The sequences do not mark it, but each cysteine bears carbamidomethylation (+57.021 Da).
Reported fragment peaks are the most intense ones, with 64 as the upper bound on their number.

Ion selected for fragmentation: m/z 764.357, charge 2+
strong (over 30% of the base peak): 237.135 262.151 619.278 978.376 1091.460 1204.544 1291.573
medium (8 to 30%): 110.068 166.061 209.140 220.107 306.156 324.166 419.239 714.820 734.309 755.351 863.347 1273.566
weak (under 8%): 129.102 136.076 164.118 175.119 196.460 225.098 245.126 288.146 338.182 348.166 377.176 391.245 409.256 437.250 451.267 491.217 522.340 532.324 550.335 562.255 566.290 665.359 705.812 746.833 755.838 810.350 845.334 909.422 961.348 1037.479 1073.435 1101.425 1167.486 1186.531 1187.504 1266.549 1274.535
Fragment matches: y1 = 175.119 | a2 = 209.140 | HS internal = 225.098 | b2 = 237.135 | y2-NH3 = 245.126 | y2 = 262.151 | b3-H2O = 306.156 | b3 = 324.166 | HSI internal = 338.182 | y3 = 377.176 | a4 = 409.256 | b4-H2O = 419.239 | b4 = 437.250 | HSIL internal = 451.267 | y4 = 491.217 | a5 = 522.340 | b5-H2O = 532.324 | b5 = 550.335 | y5 = 562.255 | y6 = 619.278 | b6 = 665.359 | y13-H2O²⁺ = 705.812 | y13²⁺ = 714.820 | y7 = 734.309 | precursor-H2O²⁺ = 755.351 | precursor-NH3²⁺ = 755.838 | y8-H2O = 845.334 | y8 = 863.347 | b8 = 909.422 | y9-NH3 = 961.348 | y9 = 978.376 | b10 = 1037.479 | y10-H2O = 1073.435 | y10 = 1091.460 | y11-H2O = 1186.531 | y11-NH3 = 1187.504 | y11 = 1204.544 | b12 = 1266.549 | y12-H2O = 1273.566 | y12-NH3 = 1274.535 | y12 = 1291.573
Candidates:
#1 VHSILDEDGANDSR: secure, 99%
Chemical formula: C61H98N20O26 | Monoisotopic mass: 1526.6961 Da | Bonds covered: 13 of 13 | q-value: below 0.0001 | Measured neutral mass: 1526.699 Da | Residues the ladder does not order: none

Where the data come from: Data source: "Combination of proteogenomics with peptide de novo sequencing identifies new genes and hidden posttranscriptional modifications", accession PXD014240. The sample analysed here came from Sordaria macrospora. Sample conditions: strain: R19027 (wild type); genotype: wild type; genome: PRJNA391581; material: mycelium; time: 7 days; medium: BMM liquid medium; method: trypsin digestion, pH 8. Peptides were generated by digestion with trypsin.